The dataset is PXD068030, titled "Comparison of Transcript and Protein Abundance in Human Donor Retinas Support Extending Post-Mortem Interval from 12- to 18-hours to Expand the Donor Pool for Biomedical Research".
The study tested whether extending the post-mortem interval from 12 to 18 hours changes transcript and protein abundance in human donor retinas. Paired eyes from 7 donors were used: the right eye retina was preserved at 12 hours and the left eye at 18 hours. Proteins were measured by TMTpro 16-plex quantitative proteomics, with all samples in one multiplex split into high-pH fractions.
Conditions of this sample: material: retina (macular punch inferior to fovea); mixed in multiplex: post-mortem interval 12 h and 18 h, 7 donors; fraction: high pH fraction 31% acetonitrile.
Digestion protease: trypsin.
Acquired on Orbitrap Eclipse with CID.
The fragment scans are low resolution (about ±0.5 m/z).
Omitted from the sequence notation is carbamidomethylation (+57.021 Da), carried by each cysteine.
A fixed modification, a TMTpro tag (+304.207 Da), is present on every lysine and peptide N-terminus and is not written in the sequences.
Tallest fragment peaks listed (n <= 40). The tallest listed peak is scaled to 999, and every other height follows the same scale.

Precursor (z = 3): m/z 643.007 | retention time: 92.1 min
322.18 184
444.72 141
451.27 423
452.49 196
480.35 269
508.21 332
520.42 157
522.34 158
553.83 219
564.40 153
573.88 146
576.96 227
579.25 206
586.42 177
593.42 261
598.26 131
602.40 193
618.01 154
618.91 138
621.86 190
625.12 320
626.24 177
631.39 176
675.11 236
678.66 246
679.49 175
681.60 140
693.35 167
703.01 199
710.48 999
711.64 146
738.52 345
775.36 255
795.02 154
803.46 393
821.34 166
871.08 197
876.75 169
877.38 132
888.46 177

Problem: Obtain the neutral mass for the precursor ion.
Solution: 1925.999 Da, obtained as 3 × (m/z − 1.00728).

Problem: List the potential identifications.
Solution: ELLDLAM[Oxidation]QNAWFR [0.99]

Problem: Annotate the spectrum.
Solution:
m/z 322.18: y2
m/z 480.35: b6^2
m/z 508.21: y3
m/z 520.42: y8^2
m/z 553.83: b7^2
m/z 576.96: y9^2
m/z 579.25: y4
m/z 618.01: b8^2
m/z 693.35: y5
m/z 710.48: b10^2
m/z 738.52: y12-H2O^2
m/z 775.36: b4
m/z 803.46: b11^2
m/z 821.34: y6
m/z 877.38: b12^2
m/z 888.46: b5

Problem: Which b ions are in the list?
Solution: b4, b5, b6, b7, b8, b10, b11 and b12.

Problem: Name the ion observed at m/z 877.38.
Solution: That peak, m/z 877.38, is b12^2: the first 12 residues (ELLDLAMQNAWF), charge 2+.

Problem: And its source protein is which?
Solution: ATP-dependent RNA helicase DDX42 (DDX42, Q86XP3), residues 627 to 639.

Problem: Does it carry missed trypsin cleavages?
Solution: Zero missed sites.